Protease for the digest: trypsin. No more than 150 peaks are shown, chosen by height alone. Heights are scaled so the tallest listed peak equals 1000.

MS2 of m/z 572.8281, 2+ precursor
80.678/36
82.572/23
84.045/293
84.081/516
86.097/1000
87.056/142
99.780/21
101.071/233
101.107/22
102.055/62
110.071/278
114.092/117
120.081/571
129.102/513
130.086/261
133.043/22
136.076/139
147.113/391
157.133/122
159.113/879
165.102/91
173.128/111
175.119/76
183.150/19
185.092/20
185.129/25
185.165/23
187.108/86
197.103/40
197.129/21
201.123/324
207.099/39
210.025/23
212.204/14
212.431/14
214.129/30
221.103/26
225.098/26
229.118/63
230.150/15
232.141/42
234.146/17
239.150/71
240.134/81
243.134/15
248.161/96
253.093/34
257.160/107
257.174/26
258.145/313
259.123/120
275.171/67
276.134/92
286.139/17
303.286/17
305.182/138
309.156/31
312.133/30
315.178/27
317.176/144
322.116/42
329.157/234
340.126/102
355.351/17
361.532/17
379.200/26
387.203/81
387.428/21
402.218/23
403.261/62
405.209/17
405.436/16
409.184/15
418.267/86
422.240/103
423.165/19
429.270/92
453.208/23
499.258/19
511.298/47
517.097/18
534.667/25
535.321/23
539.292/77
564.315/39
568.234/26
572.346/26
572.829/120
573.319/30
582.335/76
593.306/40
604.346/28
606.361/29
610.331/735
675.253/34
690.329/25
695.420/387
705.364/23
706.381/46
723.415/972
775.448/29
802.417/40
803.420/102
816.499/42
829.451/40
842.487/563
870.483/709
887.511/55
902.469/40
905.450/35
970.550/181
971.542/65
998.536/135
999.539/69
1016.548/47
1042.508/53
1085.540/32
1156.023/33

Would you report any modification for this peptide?
Nope.

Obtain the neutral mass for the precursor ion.
The neutral mass is 1143.642 Da, from (m/z − 1.00728) × 2.

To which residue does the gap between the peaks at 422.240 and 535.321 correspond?
With a residue mass of 113.084, leucine or isoleucine (L/I) matches the gap of 113.081.

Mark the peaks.
Q-NH3 immonium = 84.045, K-NH3 immonium = 84.081, L/I immonium = 86.097, Q immonium = 101.071, K immonium = 101.107, F immonium = 120.081, y1-H2O = 129.102, y1-NH3 = 130.086, y1 = 147.113, IA-CO internal = 157.133, IA internal = 185.129, b2-NH3 = 197.103, b2 = 214.129, y2-H2O = 257.160, y2-NH3 = 258.145, y2 = 275.171, FQ internal = 276.134, b3-NH3 = 312.133, b3 = 329.157, y3-NH3 = 405.209, b4-NH3 = 409.184, y3 = 422.240, a5 = 511.298, y4 = 535.321, b5 = 539.292, precursor-NH3^2 = 564.315, precursor^2 = 572.829, a6 = 582.335, b6-NH3 = 593.306, y5 = 606.361, b6 = 610.331, a7 = 695.420, b7-NH3 = 706.381, b7 = 723.415, y7 = 816.499, a8 = 842.487, b8 = 870.483, a9 = 970.550, b9 = 998.536, b9 iso1 = 999.539

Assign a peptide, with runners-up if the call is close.
#1 GRDPIALFQK	99%

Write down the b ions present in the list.
b2, b3, b5, b6, b7, b8 and b9.

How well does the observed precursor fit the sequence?
Error +1.4 ppm vs. calculated m/z 572.8273.